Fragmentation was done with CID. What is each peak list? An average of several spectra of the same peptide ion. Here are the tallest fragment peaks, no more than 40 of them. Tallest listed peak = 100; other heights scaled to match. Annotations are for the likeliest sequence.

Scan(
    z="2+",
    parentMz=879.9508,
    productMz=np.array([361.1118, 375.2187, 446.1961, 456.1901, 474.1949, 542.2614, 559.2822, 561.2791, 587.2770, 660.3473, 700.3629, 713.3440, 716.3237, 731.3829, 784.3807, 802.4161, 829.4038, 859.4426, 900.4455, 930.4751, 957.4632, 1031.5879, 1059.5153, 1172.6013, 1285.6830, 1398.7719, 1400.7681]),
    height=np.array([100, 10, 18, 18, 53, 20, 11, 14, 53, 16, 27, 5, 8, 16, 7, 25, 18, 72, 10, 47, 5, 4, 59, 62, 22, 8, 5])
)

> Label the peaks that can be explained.
361.1118 -> b3; 375.2187 -> y3; 446.1961 -> a4; 456.1901 -> b4-18; 474.1949 -> b4; 559.2822 -> a5; 561.2791 -> y5; 587.2770 -> b5; 660.3473 -> y6; 700.3629 -> b6; 731.3829 -> y7; 802.4161 -> y8; 829.4038 -> b7; 859.4426 -> y9; 900.4455 -> b8; 930.4751 -> y10; 957.4632 -> b9; 1059.5153 -> y11; 1172.6013 -> y12; 1285.6830 -> y13; 1398.7719 -> y14

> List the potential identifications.
C[Carbamidomethyl]AEILLEAGAAVDALDK
P(correct): 0.99
Other contenders: -

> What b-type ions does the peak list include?
b3, b4, b5, b6, b7, b8 and b9.

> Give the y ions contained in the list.
y3, y5, y6, y7, y8, y9, y10, y11, y12, y13 and y14.